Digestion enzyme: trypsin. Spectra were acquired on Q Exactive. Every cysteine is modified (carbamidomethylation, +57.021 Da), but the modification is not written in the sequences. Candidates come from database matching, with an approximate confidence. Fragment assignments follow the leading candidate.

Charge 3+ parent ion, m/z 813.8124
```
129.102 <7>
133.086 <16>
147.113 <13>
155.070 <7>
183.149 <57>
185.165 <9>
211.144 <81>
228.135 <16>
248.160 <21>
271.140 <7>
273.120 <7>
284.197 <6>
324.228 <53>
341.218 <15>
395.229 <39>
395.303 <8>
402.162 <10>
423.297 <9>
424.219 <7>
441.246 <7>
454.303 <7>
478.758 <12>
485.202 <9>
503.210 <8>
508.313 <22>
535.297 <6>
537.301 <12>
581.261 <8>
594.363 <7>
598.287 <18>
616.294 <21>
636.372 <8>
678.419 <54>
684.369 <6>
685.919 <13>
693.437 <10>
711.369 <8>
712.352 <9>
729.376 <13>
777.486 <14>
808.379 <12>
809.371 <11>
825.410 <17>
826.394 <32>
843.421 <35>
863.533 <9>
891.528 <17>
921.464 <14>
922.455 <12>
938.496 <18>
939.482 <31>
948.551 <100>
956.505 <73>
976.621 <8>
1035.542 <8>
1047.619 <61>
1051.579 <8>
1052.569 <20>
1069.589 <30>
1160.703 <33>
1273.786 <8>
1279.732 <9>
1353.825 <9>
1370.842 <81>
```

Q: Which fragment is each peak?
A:
147.113  y1 +K
248.160  y2 +T
395.229  y3 +F
508.313  y4 +I
678.419  y6 +GL
777.486  y7 +V
891.528  y8 +N
948.551  y9 +G
1047.619  y10 +V
1160.703  y11 +L
1273.786  y12 +L
1370.842  y13 +P
685.919  y13^2
273.120  b3 +TGN
402.162  b4 +E
503.210  b5 +T
616.294  b6 +I
729.376  b7 +L
843.421  b8 +N
956.505  b9 +L
1069.589  b10 +I
1279.732  b12 +PL
129.102  y1-18
1353.825  y13-17
485.202  b5-18
598.287  b6-18
711.369  b7-18
712.352  b7-17
825.410  b8-18
826.394  b8-17
938.496  b9-18
939.482  b9-17
1051.579  b10-18
1052.569  b10-17
183.149  int(IP-28)
211.144  int(IP)
228.135  int(LN)
271.140  int(VGN)
284.197  int(GLI)
324.228  int(LIP)
341.218  int(ILN)
423.297  int(PLLV)
454.303  int(ILNL)
594.363  int(PLLVGN)

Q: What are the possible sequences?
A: TGNETILNLIPLLVGNVGLIFTK, 99%